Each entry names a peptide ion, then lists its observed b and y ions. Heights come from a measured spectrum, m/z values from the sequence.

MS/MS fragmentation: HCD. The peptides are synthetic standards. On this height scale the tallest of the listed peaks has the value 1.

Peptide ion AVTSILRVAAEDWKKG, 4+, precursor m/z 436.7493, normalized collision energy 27
525.295[1.00] [y14^3+] | 693.399[0.77] [y12^2+] |
736.915[0.51] [y13^2+] | 636.857[0.47] [y11^2+] |
171.113[0.33] [b2] | 491.612[0.32] [y13^3+] |
259.658[0.23] [y4^2+] | 204.134[0.18] [y2] |
462.602[0.15] [y12^3+] | 518.309[0.11] [y4] |
633.336[0.09] [y5] | 580.315[0.09] [y10^2+] |
833.415[0.09] [y7] | 317.171[0.06] [y5^2+] |
332.229[0.06] [y3] | 787.438[0.06] [y14^2+] |
741.462[0.06] [b7] | 762.378[0.05] [y6] |
424.907[0.05] [y11^3+] | 417.211[0.04] [y7^2+] |
558.318[0.03] [y15^3+] | 452.730[0.03] [y8^2+] |
381.693[0.03] [y6^2+] | 904.452[0.03] [y8] |
371.235[0.03] [b7^2+] | 514.288[0.02] [b14^3+] |
456.287[0.02] [b9^2+] | 272.160[0.01] [b3]

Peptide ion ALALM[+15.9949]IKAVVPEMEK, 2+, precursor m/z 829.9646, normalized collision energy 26
633.291[1.00] [y5] | 1026.638[0.55] [b10] |
902.465[0.47] [y8] | 737.904[0.36] [y13^2+] |
1030.560[0.33] [y9] | 1143.644[0.27] [y10] |
732.360[0.25] [y6] | 256.166[0.24] [b3] |
702.385[0.23] [y12^2+] | 147.113[0.21] [y1] |
407.196[0.20] [y3] | 927.570[0.20] [b9] |
1290.680[0.20] [y11] | 516.285[0.17] [b5] |
831.428[0.17] [y7] | 828.501[0.14] [b8] |
645.843[0.13] [y11^2+] | 1512.816[0.13] [b14] |
629.369[0.12] [b6] | 369.250[0.12] [b4] |
276.155[0.10] [y2] | 1383.774[0.09] [b13] |
1474.801[0.09] [y13] | 794.446[0.08] [y14^2+]

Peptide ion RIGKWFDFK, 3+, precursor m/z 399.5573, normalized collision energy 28
294.181[1.00] [y2] | 455.309[0.68] [b4] |
452.245[0.48] [b7^2+] | 556.277[0.36] [y4] |
147.113[0.31] [y1] | 321.198[0.26] [b5^2+] |
327.214[0.25] [b3] | 409.208[0.19] [y3] |
742.356[0.10] [y5] | 394.732[0.09] [b6^2+] |
270.192[0.07] [b2] | 641.388[0.04] [b5] |
525.780[0.04] [b8^2+] | 371.682[0.03] [y5^2+] |
903.484[0.03] [b7] | 228.158[0.02] [b4^2+] |
788.457[0.02] [b6] | 278.642[0.02] [y4^2+] |
435.729[0.01] [y6^2+] | 464.240[0.01] [y7^2+] |
927.472[0.01] [y7] | 520.782[0.01] [y8^2+] |
1040.556[0.01] [y8] | 870.451[0.01] [y6]

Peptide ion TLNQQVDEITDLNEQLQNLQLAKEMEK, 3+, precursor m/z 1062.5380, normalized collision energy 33
215.139[1.00] [b2] | 735.371[0.86] [y6] |
664.333[0.85] [y5] | 536.238[0.69] [y4] |
848.455[0.66] [y7] | 1203.640[0.59] [y10] |
407.196[0.58] [y3] | 457.241[0.49] [b4] |
329.182[0.47] [b3] | 976.513[0.45] [y8] |
1331.699[0.43] [y11] | 1444.783[0.37] [y12] |
1089.597[0.35] [y9] | 585.299[0.35] [b5] |
276.155[0.28] [y2] | 147.113[0.27] [y1] |
1073.046[0.24] [y18^2+] | 1251.623[0.23] [y21^2+] |
1572.841[0.21] [y13] | 908.467[0.20] [y15^2+] |
1815.927[0.19] [y15] | 965.009[0.18] [y16^2+] |
928.437[0.15] [b8] | 1022.523[0.14] [y17^2+] |
1129.589[0.11] [y19^2+] | 666.353[0.11] [y11^2+] |
1194.110[0.10] [y20^2+] | 1301.157[0.10] [y22^2+] |
1701.884[0.08] [y14] | 851.446[0.07] [y14^2+] |
1041.521[0.06] [b9] | 786.924[0.06] [y13^2+] |
722.895[0.05] [y12^2+] | 1365.187[0.04] [y23^2+]

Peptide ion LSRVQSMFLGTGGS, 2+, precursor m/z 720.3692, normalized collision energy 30
1062.576[1.00] [b9] | 949.492[0.92] [b8] |
1119.598[0.46] [b10] | 802.424[0.44] [b7] |
378.162[0.35] [y5] | 584.352[0.30] [b5] |
321.140[0.25] [y4] | 1220.646[0.24] [b11] |
491.246[0.22] [y6] | 475.250[0.16] [b8^2+] |
220.093[0.15] [y3] | 106.050[0.13] [y1] |
163.071[0.13] [y2] | 671.383[0.13] [b6] |
638.314[0.09] [y7] | 639.337[0.08] [b12^2+] |
667.848[0.08] [b13^2+] | 531.792[0.07] [b9^2+] |
610.826[0.07] [b11^2+] | 1277.667[0.07] [b12] |
560.303[0.07] [b10^2+] | 620.311[0.06] [y12^2+] |
456.293[0.06] [b4] | 357.224[0.06] [b3] |
201.123[0.03] [b2] | 401.716[0.03] [b7^2+]

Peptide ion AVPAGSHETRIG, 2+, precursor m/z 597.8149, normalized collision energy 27
512.762[1.00] [y10^2+] | 1024.517[0.07] [y10] |
503.757[0.03] [b10^2+] | 171.113[0.03] [b2] |
856.427[0.03] [y8] | 464.236[0.03] [y9^2+] |
428.717[0.02] [y8^2+] | 712.374[0.02] [y6] |
927.464[0.02] [y9] | 562.296[0.01] [y11^2+]